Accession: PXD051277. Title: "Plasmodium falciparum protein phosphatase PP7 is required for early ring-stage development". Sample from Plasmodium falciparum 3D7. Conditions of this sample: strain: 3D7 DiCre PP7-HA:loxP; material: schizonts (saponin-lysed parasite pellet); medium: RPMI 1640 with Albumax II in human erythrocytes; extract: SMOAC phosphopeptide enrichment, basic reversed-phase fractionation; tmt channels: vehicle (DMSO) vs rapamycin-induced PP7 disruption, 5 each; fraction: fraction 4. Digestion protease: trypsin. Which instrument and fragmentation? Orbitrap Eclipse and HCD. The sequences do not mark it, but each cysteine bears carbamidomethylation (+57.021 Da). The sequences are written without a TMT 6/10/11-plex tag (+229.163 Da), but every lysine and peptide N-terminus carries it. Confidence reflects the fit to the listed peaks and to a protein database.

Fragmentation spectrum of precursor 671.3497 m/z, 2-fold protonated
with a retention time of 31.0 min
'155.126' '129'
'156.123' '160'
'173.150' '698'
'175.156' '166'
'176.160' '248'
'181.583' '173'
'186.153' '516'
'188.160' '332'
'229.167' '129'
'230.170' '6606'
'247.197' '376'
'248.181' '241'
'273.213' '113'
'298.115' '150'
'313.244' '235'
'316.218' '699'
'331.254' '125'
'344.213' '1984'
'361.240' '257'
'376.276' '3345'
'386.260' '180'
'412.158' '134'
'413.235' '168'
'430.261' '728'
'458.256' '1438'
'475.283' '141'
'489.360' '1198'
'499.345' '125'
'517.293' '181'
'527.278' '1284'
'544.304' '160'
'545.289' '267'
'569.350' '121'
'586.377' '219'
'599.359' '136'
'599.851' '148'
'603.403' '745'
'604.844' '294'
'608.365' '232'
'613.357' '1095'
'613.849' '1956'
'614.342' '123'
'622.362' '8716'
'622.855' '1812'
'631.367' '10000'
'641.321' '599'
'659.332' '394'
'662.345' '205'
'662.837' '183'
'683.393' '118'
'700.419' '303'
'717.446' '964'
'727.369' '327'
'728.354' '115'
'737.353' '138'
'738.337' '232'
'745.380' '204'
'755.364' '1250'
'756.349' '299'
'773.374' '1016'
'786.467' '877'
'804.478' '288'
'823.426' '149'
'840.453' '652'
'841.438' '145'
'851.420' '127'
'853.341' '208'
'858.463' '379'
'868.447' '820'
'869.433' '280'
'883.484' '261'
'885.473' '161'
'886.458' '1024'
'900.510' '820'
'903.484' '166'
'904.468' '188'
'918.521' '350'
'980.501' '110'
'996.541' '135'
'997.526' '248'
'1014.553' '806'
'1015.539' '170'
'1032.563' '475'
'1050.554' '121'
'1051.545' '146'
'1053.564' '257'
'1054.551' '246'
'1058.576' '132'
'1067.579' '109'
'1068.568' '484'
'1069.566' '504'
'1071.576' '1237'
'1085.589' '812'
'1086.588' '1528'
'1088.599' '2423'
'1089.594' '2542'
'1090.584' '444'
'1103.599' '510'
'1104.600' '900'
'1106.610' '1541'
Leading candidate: NNS(ph)NNIK
Posterior probability: 50%
Not ruled out: NNS(ph)NNLK (confidence 50%)
Peak labels, assuming the first: 230.170: cleaved tag, 316.218: a1, 344.213: b1, 376.276: y1, 430.261: a2, 458.256: b2, 489.360: y2, 527.278: b3-H3PO4, 586.377: y3-NH3, 603.403: y3, 622.362: prec-H3PO4(2+), 641.321: b4-H3PO4, 662.345: prec-H2O(2+), 662.837: prec-NH3(2+), 700.419: y4-NH3, 717.446: y4, 755.364: b5-H3PO4, 786.467: y5-H3PO4, 853.341: b5, 868.447: b6-H3PO4, 900.510: y6-H3PO4